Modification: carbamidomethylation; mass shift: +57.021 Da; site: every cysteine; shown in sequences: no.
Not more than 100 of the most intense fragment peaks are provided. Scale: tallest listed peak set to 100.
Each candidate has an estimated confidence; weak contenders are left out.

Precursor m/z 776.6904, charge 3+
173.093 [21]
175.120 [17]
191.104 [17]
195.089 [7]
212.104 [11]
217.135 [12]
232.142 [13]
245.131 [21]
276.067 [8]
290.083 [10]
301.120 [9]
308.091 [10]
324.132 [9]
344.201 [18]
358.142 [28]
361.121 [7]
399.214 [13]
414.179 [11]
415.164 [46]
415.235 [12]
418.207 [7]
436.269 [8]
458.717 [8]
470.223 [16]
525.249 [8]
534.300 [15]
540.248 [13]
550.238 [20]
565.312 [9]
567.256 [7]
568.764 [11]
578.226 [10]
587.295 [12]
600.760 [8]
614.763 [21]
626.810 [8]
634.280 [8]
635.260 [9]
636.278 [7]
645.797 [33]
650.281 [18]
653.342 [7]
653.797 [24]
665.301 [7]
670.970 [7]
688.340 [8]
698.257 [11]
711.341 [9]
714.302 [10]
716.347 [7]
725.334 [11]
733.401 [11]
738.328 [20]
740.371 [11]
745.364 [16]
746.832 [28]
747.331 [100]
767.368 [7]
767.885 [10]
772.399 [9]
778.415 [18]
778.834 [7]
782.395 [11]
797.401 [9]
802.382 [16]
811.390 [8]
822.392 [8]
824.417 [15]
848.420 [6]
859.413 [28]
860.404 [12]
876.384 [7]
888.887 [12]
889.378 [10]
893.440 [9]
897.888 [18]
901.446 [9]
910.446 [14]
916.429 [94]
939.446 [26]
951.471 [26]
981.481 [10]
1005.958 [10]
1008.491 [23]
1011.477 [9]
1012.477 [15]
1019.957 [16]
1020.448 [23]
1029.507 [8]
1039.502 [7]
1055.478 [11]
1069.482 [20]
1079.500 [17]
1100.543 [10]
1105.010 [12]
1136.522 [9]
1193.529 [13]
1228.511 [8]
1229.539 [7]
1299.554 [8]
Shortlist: {"IKGHECVDCEAQETHPFVAT": 0.99}
Error: +7.9 ppm
Share of listed intensity explained: 29%
Bond coverage: 14 of 19
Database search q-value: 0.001
Precursor neutral mass: 2327.049 Da
Peptide ends: one end was not made by the enzyme
Stretches of unproven order: I1-H4, T14-H15, P16-F17
Annotation:
- y2-H2O, 173.09
- y2, 191.10
- GHE internal, 324.13
- PFV internal, 344.20
- CEA internal, 361.12
- PFVA internal, 415.24
- b4, 436.27
- b8++, 470.22
- y5, 534.30
- b9++, 550.24
- b5, 565.31
- b10++, 614.76
- b11++, 650.28
- y6-H2O, 653.34
- b12++, 714.30
- b6, 725.33
- y7, 772.40
- b13++, 778.83
- b7, 824.42
- b15-H2O++, 888.89
- b15-NH3++, 889.38
- b15++, 897.89
- y8, 901.45
- b8, 939.45
- y9-NH3, 1012.48
- b17++, 1019.96
- y9, 1029.51
- b18++, 1069.48
- y10, 1100.54
- b19++, 1105.01
- b10, 1228.51
- b11, 1299.55

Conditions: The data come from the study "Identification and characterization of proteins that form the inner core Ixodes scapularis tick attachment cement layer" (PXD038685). Species listed for the study: Ixodes scapularis and Oryctolagus cuniculus. Conditions of this sample: extract: urea protein extract, trypsin digest. Digestion of the proteins employed trypsin. Instrument for these spectra: Q Exactive HF.